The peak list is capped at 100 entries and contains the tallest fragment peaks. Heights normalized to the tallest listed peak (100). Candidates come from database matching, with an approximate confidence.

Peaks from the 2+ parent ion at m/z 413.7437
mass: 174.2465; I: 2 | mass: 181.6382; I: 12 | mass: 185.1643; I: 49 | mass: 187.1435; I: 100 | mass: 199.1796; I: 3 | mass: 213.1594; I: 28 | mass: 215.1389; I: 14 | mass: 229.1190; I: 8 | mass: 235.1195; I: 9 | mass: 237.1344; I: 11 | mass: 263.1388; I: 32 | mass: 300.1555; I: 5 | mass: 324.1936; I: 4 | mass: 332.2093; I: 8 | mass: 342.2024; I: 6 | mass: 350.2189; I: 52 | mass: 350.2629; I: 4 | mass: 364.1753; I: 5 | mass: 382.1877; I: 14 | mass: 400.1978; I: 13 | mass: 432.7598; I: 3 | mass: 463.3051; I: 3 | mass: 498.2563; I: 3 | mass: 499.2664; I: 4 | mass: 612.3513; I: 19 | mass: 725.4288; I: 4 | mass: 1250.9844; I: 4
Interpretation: TLLVHPF - high, 99%
Modified residues: none; Calculated monoisotopic mass: 825.4749 Da; Explained intensity: 84%; Cleavages seen: 5 of 6; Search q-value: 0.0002; Protein match: Vacuolar membrane protease (PFF1, P38244); Observed mass: 825.473 Da
Fragment matches: 187.1435 -> a2 | 350.2189 -> internal LVH | 185.1643 -> internal LV-CO | 263.1388 -> y2 | 213.1594 -> internal LV | 612.3513 -> y5 | 382.1877 -> y3-H2O | 215.1389 -> b2 | 400.1978 -> y3 | 237.1344 -> internal VH | 235.1195 -> internal HP | 499.2664 -> y4 | 725.4288 -> y6 | 463.3051 -> internal LLVH

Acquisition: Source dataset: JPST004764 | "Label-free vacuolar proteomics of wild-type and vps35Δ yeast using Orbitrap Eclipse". Sample species: Saccharomyces cerevisiae. Experimental condition: strain: BY4741; material: isolated vacuoles; genotype: wild type; time: stationary phase. The digest was prepared with trypsin. The measurements used Orbitrap Eclipse as the mass spectrometer and HCD for fragmentation.